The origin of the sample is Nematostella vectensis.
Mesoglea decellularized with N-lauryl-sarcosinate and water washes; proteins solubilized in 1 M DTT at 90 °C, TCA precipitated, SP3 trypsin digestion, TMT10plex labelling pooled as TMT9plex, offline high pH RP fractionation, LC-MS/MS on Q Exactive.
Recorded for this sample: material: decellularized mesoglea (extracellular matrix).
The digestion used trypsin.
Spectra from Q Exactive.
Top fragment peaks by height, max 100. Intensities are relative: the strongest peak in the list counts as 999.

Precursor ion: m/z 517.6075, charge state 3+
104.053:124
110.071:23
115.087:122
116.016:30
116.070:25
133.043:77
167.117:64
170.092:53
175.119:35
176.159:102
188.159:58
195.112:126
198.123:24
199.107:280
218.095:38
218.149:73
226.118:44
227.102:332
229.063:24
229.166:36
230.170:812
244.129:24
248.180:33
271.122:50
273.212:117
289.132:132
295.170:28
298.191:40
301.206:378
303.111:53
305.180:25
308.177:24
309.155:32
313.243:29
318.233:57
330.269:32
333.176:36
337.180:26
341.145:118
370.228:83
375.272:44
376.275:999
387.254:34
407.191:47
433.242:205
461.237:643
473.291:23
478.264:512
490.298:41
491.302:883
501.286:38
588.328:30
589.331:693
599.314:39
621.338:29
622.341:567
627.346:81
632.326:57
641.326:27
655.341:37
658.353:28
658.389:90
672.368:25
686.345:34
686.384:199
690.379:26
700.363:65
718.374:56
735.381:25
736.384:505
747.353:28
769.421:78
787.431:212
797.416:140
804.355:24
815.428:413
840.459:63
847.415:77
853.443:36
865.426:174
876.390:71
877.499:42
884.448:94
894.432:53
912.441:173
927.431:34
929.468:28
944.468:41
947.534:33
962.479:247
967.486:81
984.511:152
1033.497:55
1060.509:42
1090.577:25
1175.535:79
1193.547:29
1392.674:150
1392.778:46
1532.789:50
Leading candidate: AC(cam)K(tmt)PENMDK(tmt)
Reliability: secure, 99%
PTMs: carbamidomethylation on C2, a TMT 6/10/11-plex tag on K3 and a TMT 6/10/11-plex tag on K9
Calculated mass: 1549.7998 Da
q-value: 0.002
Organism: Nematostella vectensis
Residues the ladder does not order: A1-K3
Identified fragments:
* 104.05 = imm(M)
* 133.04 = imm(C(cam))
* 199.11 = internal-PE-CO
* 227.10 = internal-PE
* 230.17 = intact tag
* 295.17 = b3^2+
* 341.15 = internal-PEN
* 376.28 = y1
* 473.29 = y2-H2O
* 491.30 = y2
* 589.33 = b3
* 622.34 = y3
* 658.39 = a4
* 686.38 = b4
* 718.37 = y4-H2O
* 736.38 = y4
* 787.43 = a5
* 797.42 = b5-H2O
* 815.43 = b5
* 847.42 = y5-H2O
* 865.43 = y5
* 912.44 = b6-NH3
* 929.47 = b6
* 944.47 = y6-H2O
* 962.48 = y6
* 1060.51 = b7
* 1175.54 = b8